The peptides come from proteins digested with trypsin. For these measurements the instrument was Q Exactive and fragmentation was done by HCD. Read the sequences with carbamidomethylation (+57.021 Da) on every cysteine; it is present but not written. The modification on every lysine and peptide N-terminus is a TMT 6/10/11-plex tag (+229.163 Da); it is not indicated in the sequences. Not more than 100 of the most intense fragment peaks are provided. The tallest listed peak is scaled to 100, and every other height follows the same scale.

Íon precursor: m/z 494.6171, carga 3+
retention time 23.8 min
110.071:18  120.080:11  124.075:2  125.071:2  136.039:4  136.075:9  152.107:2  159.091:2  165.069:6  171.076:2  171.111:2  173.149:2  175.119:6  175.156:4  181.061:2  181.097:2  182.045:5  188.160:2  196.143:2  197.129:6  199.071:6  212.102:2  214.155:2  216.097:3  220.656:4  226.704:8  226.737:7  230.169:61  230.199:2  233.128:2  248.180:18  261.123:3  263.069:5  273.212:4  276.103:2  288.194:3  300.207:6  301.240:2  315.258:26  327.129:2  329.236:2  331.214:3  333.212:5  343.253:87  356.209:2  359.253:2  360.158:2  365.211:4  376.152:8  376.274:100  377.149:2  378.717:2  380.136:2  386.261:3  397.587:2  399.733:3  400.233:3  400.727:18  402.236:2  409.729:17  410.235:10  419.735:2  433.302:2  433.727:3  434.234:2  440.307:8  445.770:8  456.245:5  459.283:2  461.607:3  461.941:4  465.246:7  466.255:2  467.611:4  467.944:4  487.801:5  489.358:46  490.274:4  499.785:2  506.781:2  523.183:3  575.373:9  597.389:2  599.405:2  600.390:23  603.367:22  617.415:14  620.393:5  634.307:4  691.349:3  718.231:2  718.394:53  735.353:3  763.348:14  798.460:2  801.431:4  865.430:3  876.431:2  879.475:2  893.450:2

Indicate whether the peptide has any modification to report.
Yes, it has oxidation on M5.

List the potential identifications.
IPYDM[+15.9949]QLK - 99%

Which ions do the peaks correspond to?
y1 = 376.274; y2 = 489.358; y3 = 617.415; y5 = 879.475; b1 = 343.253; b2 = 440.307; b3 = 603.367; b4 = 718.394; b5 = 865.430; y3-H2O = 599.405; y3-NH3 = 600.390; b5-CH4SO = 801.431; a1 = 315.258; a3 = 575.373; int PY-CO = 233.128; int PY = 261.123; int DM[+15.9949] = 263.069; int M[+15.9949]Q = 276.103; int PYD = 376.152; int PYDM[+15.9949] = 523.183; imm Y = 136.075; intact tag = 230.169; int PYD iso1 = 377.149